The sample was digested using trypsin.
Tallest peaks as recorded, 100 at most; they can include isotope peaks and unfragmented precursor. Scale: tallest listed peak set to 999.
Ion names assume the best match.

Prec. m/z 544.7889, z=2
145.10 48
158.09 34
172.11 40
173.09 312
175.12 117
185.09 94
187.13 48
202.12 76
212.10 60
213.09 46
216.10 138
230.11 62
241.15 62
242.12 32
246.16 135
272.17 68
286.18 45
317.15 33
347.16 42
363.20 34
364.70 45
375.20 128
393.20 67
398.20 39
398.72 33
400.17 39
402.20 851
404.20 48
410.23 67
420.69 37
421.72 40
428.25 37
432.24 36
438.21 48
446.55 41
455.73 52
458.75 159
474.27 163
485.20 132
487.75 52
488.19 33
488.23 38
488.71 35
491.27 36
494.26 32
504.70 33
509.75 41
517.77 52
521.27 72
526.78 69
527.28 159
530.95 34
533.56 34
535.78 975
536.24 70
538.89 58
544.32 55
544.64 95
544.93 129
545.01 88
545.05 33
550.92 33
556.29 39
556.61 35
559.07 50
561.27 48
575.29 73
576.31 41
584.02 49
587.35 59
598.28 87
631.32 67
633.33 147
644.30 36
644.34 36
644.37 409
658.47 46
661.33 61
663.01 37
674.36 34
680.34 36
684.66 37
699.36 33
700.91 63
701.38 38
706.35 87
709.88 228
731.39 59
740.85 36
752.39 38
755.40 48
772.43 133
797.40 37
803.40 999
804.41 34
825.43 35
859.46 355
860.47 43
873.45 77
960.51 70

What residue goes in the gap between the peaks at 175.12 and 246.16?
Measured gap 71.04 versus residue mass 71.04: a match to alanine (A).

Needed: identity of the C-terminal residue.
Residue: arginine (R).

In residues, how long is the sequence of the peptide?
Peptide length = 10 residues.

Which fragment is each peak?
- y1 +R, 175.12
- y2 +A, 246.16
- y3 +E, 375.20
- y4 +V, 474.27
- y5 +L, 587.35
- y6 +G, 644.37
- y7 +Q, 772.43
- y8 +S, 859.46
- y9 +T, 960.51
- b2 +QT, 230.11
- b3 +S, 317.15
- y1-17, 158.09
- y7-17, 755.40
- y8-17^2, 421.72
- b2-18, 212.10
- b2-17, 213.09
- b5-17, 485.20
- b6-17, 598.28
- a2, 202.12
- p-18^2, 535.78
- y8 13C, 860.47

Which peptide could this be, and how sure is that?
QTSQGLVEAR
Confidence in the match: confident, 99%
Close rivals: none found

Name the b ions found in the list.
b2 and b3.